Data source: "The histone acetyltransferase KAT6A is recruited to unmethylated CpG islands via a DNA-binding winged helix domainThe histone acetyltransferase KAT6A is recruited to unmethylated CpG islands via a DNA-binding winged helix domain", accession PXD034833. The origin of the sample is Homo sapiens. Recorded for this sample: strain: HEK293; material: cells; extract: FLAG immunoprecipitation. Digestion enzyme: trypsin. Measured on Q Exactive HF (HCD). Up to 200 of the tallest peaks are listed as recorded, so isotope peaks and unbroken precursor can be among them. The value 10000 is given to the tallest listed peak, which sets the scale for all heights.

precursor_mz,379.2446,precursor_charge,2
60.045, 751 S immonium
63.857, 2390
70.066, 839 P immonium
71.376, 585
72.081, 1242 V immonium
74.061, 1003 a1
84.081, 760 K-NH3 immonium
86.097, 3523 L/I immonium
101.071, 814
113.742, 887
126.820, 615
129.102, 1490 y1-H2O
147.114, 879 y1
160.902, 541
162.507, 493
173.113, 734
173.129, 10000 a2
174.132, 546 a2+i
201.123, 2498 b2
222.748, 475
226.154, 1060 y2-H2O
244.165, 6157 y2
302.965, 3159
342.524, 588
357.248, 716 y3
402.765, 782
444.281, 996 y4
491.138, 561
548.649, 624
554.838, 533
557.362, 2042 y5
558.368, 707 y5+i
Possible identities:
1. TVISLPK, probability 0.98
Molecular formula: C35H64N8O10; Calculated monoisotopic mass: 756.4745 Da; Intensity explained: 72%; Bond coverage: 5 of 6; From protein: Zinc finger C3H1 domain-containing protein (ZFC3H1, O60293); Position in protein: 697-703; Protein's organism: Homo sapiens; Order taken from the database: T1-V2